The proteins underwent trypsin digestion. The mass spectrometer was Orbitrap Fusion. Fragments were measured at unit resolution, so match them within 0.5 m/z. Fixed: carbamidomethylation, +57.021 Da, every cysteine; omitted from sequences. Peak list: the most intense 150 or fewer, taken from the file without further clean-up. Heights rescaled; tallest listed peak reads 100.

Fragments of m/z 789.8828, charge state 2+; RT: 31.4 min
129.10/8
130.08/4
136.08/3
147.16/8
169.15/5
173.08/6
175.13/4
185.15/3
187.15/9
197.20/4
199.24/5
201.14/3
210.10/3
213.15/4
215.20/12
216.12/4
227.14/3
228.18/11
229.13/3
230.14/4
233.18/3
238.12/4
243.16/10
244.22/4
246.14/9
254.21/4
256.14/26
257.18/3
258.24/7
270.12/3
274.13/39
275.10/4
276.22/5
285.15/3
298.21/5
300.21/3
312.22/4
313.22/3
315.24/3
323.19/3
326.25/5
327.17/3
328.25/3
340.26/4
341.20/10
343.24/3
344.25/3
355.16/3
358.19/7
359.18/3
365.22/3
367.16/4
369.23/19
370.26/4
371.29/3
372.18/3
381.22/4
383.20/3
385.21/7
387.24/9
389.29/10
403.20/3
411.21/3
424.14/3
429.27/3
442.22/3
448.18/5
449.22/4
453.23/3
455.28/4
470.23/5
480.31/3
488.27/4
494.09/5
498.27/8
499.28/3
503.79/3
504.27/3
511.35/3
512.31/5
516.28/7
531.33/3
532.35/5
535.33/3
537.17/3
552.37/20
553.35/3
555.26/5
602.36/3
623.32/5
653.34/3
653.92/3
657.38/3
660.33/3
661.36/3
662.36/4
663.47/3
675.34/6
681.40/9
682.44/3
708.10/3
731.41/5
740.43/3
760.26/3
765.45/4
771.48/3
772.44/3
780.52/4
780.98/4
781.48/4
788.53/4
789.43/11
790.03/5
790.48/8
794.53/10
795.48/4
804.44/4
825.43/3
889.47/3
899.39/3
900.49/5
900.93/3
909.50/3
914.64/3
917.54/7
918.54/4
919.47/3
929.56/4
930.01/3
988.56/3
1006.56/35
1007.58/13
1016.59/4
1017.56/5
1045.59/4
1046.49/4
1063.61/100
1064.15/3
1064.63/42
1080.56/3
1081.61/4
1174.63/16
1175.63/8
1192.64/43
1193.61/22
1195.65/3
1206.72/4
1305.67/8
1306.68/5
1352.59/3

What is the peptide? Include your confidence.
DGTLEGPDLEYLEK (99%)

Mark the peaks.
1063.61  y9+
1192.64  y10+
274.13  b3+
1006.56  y8+
256.14  b3-H2O+
1193.61  y10+ 13C
552.37  y4+
369.23  b4-H2O+
1174.63  y10-H2O+
1007.58  y8+ 13C
389.29  y3+
794.53  y6+
387.24  b4+
681.40  y5+
246.14  a3+
1305.67  y11+
147.16  y1+
129.10  y1-H2O+
498.27  b5-H2O+
258.24  y2-H2O+
516.28  b5+
173.08  b2+
1306.68  y11+ 13C
276.22  y2+
555.26  b6-H2O+
1045.59  y9-H2O+
795.48  y6+ 13C
370.26  b4-H2O+ 13C
488.27  a5+
909.50  y7+
136.08  Y immonium
499.28  b5-H2O+ 13C
553.35  y4+ 13C
535.33  y4-NH3+
682.44  y5+ 13C
988.56  y8-H2O+

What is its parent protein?
1-(5-phosphoribosyl)-5-[(5-phosphoribosylamino)methylideneamino] imidazole-4-carboxamide isomerase (hisA, A9A5X1), residues 170 to 183.

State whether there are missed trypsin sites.
None.